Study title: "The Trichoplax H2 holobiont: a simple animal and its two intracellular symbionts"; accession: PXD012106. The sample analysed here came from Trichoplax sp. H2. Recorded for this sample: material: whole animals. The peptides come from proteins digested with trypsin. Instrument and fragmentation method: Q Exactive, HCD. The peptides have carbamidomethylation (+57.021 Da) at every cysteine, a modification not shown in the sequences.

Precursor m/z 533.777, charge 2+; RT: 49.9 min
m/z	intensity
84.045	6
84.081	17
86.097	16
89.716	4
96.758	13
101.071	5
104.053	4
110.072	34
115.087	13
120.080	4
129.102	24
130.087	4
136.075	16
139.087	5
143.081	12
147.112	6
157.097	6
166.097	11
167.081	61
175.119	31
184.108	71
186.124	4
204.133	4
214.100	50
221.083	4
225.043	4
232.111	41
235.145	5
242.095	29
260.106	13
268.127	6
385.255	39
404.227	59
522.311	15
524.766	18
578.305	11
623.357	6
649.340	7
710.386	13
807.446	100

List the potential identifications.
QMPSTHPIR 99%

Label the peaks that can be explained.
{"807.446": "y7", "404.227": "y7²⁺", "232.111": "a2", "385.255": "y3", "110.072": "imm. H", "175.119": "y1", "242.095": "b2-H2O", "524.766": "precursor-H2O²⁺", "86.097": "imm. L/I", "522.311": "y4", "260.106": "b2", "84.045": "imm. Q-NH3", "623.357": "y5", "101.071": "a1", "104.053": "imm. M"}